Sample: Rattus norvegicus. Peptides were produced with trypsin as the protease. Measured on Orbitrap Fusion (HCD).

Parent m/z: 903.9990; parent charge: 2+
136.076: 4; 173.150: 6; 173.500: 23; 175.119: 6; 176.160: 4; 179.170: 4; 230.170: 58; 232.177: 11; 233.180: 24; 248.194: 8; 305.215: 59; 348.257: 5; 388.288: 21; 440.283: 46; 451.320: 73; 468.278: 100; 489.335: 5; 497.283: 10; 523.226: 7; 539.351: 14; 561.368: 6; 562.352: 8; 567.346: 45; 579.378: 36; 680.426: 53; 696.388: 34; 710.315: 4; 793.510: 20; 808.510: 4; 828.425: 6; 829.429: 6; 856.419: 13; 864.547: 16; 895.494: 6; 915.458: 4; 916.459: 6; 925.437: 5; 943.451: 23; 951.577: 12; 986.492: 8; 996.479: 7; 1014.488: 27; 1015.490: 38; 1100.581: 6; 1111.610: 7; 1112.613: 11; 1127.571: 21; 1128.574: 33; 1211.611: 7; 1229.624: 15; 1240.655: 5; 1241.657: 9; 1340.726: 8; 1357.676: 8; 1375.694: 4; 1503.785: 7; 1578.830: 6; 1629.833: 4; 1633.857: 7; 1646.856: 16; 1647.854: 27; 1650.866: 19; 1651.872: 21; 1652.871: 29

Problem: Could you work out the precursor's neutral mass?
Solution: The m/z less the proton mass (1.00728), all multiplied by 2, is 1805.983 Da.

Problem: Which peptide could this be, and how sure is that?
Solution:
1. [TMTpro]-YVEC[Carbamidomethyl]SALTQK[TMTpro] (almost certain, 99%)

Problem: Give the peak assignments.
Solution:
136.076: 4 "Imm-Y"; 173.150: 6 "?"; 173.500: 23 "?"; 175.119: 6 "?"; 176.160: 4 "?"; 179.170: 4 "?"; 230.170: 58 "?"; 232.177: 11 "?"; 233.180: 24 "?"; 248.194: 8 "?"; 305.215: 59 "intact tag"; 348.257: 5 "?"; 388.288: 21 "?"; 440.283: 46 "a1"; 451.320: 73 "y1"; 468.278: 100 "b1"; 489.335: 5 "?"; 497.283: 10 "?"; 523.226: 7 "?"; 539.351: 14 "a2"; 561.368: 6 "y2-H2O"; 562.352: 8 "y2-NH3"; 567.346: 45 "b2"; 579.378: 36 "y2"; 680.426: 53 "y3"; 696.388: 34 "b3"; 710.315: 4 "?"; 793.510: 20 "y4"; 808.510: 4 "?"; 828.425: 6 "a4"; 829.429: 6 "a4 13C"; 856.419: 13 "b4"; 864.547: 16 "y5"; 895.494: 6 "prec-NH3^2"; 915.458: 4 "a5"; 916.459: 6 "?"; 925.437: 5 "b5-H2O"; 943.451: 23 "b5"; 951.577: 12 "y6"; 986.492: 8 "a6"; 996.479: 7 "b6-H2O"; 1014.488: 27 "b6"; 1015.490: 38 "?"; 1100.581: 6 "?"; 1111.610: 7 "y7"; 1112.613: 11 "?"; 1127.571: 21 "b7"; 1128.574: 33 "?"; 1211.611: 7 "?"; 1229.624: 15 "?"; 1240.655: 5 "y8"; 1241.657: 9 "?"; 1340.726: 8 "?"; 1357.676: 8 "?"; 1375.694: 4 "?"; 1503.785: 7 "?"; 1578.830: 6 "?"; 1629.833: 4 "?"; 1633.857: 7 "?"; 1646.856: 16 "?"; 1647.854: 27 "?"; 1650.866: 19 "?"; 1651.872: 21 "?"; 1652.871: 29 "?"

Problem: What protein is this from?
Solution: Cell division control protein 42 homolog (Cdc42, Q8CFN2), residues 154 to 163; it is shared, with other genes numbering 1.

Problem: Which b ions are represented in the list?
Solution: b1, b2, b3, b4, b5, b6 and b7.

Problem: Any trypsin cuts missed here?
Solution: Count: 0.

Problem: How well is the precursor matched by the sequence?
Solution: Theory gives m/z 903.9994; the error is then -0.5 ppm.